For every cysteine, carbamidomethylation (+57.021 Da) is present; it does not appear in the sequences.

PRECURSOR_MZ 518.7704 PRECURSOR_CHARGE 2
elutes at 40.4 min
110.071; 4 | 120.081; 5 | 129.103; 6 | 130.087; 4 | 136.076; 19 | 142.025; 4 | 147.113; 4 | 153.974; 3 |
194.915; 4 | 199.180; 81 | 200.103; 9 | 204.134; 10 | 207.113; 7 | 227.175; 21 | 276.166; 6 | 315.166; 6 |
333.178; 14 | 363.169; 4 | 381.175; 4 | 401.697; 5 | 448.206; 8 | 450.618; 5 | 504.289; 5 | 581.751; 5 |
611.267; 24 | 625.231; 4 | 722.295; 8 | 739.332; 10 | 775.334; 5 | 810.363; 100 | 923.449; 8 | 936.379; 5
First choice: IIAQYDEGK
Chance of being right: 95%
Also possible: none in contention
Modifications: none
Monoisotopic mass: 1035.5237 Da
Intensity explained: 83%
Residues the ladder does not order: none
Ion assignments: 147.113 = y1 | 204.134 = y2 | 333.178 = y3 | 448.206 = y4 | 611.267 = y5 | 739.332 = y6 | 810.363 = y7 | 923.449 = y8 | 227.175 = b2 | 129.103 = y1-H2O | 130.087 = y1-NH3 | 315.166 = y3-H2O | 722.295 = y6-NH3 | 199.180 = a2 | 200.103 = internal AQ | 363.169 = internal AQY | 136.076 = immonium Y

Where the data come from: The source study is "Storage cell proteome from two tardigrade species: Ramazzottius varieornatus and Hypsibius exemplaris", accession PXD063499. Species listed for the study: Ramazzottius varieornatus and Hypsibius exemplaris. Storage cells from 100 starved adults per replicate isolated in HBSS, filtered (35 µm), processed with iST kit (lysis, trypsin digestion); nanoLC C18 120 min gradient, Orbitrap Exploris 480 with FAIMS (CV -45/-60), DDA HCD. Recorded for this sample: material: storage cells; treatment: starved 48 h. The protease used was trypsin. MS2 spectra: HCD, acquired on Orbitrap Exploris 480.